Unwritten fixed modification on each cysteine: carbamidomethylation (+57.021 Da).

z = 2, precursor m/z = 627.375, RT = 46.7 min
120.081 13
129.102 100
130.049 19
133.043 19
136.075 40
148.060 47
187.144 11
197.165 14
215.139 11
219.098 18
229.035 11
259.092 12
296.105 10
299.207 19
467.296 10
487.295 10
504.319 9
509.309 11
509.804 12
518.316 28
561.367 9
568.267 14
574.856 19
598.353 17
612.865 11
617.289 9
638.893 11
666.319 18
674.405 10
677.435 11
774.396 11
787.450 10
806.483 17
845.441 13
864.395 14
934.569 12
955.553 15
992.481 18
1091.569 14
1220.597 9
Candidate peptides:
1) KGLPAPIEKTIS (0.99)
Modified residues: none
Elemental formula: C57H100N14O17
Explained intensity: 24%
Bonds covered: 7 of 11
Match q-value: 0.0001
Species: Homo sapiens
Precursor neutral mass: 1252.735 Da
Order not fixed by the main ion series: K1-L3, P4-A5, P6-I7
Ions assigned: b3 = 299.207 | b5 = 467.296 | b10-H2O^2 = 509.309 | b10-NH3^2 = 509.804 | b10^2 = 518.316 | b11^2 = 574.856 | b7 = 677.435 | y7 = 787.450 | b8 = 806.483 | b9 = 934.569 | y9 = 955.553

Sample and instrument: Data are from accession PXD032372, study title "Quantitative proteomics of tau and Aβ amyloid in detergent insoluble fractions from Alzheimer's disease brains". Biological source: Homo sapiens. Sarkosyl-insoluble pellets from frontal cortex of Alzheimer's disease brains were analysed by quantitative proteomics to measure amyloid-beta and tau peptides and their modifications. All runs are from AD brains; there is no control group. Recorded for this sample: material: frontal cortex; clinical group: Alzheimer's disease. Proteolysis: Lys-N. How were the spectra acquired? On Orbitrap Eclipse, using HCD.